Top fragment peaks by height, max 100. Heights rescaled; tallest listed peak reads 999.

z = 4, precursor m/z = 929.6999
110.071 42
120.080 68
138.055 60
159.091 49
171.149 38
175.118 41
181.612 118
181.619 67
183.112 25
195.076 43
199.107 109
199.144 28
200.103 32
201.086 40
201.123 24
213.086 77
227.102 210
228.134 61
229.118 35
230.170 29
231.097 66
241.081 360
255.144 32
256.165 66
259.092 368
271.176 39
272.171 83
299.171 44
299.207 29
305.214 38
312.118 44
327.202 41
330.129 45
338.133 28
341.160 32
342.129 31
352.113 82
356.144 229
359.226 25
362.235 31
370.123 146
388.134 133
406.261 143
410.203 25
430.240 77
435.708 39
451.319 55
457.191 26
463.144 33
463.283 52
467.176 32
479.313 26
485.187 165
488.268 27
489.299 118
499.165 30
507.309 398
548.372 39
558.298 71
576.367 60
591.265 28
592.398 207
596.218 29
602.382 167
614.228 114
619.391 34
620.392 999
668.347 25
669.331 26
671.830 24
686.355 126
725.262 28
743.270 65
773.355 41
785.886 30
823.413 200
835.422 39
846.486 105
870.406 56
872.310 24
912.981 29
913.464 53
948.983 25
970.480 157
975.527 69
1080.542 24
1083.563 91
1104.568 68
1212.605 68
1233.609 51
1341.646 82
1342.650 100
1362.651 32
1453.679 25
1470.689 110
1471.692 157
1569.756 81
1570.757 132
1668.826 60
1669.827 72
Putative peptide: [TMTpro]-TTIPEEEEEEEEAAGVVVEEELFHQQGTPR
Probability correct: 0.99
Runners-up: none
PTMs: a TMTpro tag on the N-terminus; Chemical formula: C153[13C]7H248N38[15N]2O61; Calculated mass: 3714.7709 Da; Precursor error: -0.1 ppm; Explained intensity: 81%; Backbone bonds with an ion: 21 of 29; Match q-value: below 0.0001; Source protein: Lamin-B1 (LMNB1, P20700); Location: 548-577; Taxon: Homo sapiens
Assignments:
mz,ion
110.071,immonium H
120.080,immonium F
171.149,int. VV-CO
175.118,y1
199.107,int. TP
199.144,int. VV
200.103,int. AAG
201.086,int. EA
201.123,int. VE-CO
227.102,int. PE
228.134,int. AGV
229.118,int. VE
231.097,int. EE-CO
241.081,int. EE-H2O
255.144,y2-NH3
256.165,int. GVV
259.092,int. EE
272.171,y2
299.171,int. AAGV
305.214,cleaved tag
312.118,int. EEA-H2O
327.202,int. AGVV
330.129,int. EEA
338.133,int. PEE-H2O
356.144,int. PEE
370.123,int. EEE-H2O
388.134,int. EEE
406.261,b1
430.240,y4
479.313,a2
485.187,int. PEEE
489.299,b2-H2O
507.309,b2
558.298,y5
592.398,a3
602.382,b3-H2O
614.228,int. PEEEE
620.392,b3
668.347,y6-H2O
669.331,y6-NH3
686.355,y6
743.270,int. PEEEEE
823.413,y7
846.486,b5
970.480,y8
975.527,b6
1083.563,y9
1104.568,b7
1212.605,y10
1233.609,b8
1341.646,y11
1342.650,y11 iso1
1362.651,b9
1453.679,y12-NH3
1470.689,y12
1471.692,y12 iso1
1569.756,y13
1570.757,y13 iso1
1668.826,y14
1669.827,y14 iso1

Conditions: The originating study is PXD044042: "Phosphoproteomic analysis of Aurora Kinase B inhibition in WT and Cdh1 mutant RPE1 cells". Sample species: Homo sapiens. Conditions of this sample: strain: RPE1; material: cells; tmt mix: wild type and Cdh1 mutant, barasertib and untreated. enzyme=trypsin. Instrument and fragmentation method: Orbitrap Eclipse, HCD.